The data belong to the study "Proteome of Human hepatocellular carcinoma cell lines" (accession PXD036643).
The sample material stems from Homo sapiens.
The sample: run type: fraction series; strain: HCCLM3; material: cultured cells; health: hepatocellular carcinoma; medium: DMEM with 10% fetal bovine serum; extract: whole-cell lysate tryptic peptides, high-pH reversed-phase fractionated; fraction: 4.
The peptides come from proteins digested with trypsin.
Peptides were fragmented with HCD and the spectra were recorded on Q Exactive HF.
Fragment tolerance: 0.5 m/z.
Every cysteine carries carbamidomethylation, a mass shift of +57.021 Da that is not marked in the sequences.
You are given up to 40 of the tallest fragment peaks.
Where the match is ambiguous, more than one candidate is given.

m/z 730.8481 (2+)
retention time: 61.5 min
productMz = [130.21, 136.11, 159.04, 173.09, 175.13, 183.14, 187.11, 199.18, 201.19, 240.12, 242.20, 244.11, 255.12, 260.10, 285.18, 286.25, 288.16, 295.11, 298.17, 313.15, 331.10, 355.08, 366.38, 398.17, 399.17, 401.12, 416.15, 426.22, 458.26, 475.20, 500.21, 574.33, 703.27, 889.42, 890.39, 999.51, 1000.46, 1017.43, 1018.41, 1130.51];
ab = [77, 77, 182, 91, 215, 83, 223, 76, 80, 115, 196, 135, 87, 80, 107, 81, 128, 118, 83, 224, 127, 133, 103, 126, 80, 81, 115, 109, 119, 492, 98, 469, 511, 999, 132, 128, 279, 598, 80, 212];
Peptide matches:
  ADGSLQWEVGGWR, 99%
Precursor error: -1.9 ppm
Matched intensity: 72%
Bond coverage: 9 of 12
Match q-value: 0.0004
Protein's organism: Homo sapiens
Measured neutral mass: 1459.682 Da
Cleavage: one end was not made by the enzyme
Stretches of unproven order: A1-D2, G10-W12
Fragment assignments:
175.13 y1
187.11 b2
244.11 b3
313.15 b4-H2O
331.10 b4
401.12 y3-NH3
416.15 a5
426.22 b5-H2O
458.26 y4-NH3
475.20 y4
500.21 y8-H2O^2+
574.33 y5
703.27 y6
889.42 y7
890.39 y7 M+1
999.51 y8-H2O
1000.46 y8-NH3
1017.43 y8
1018.41 y8 M+1
1130.51 y9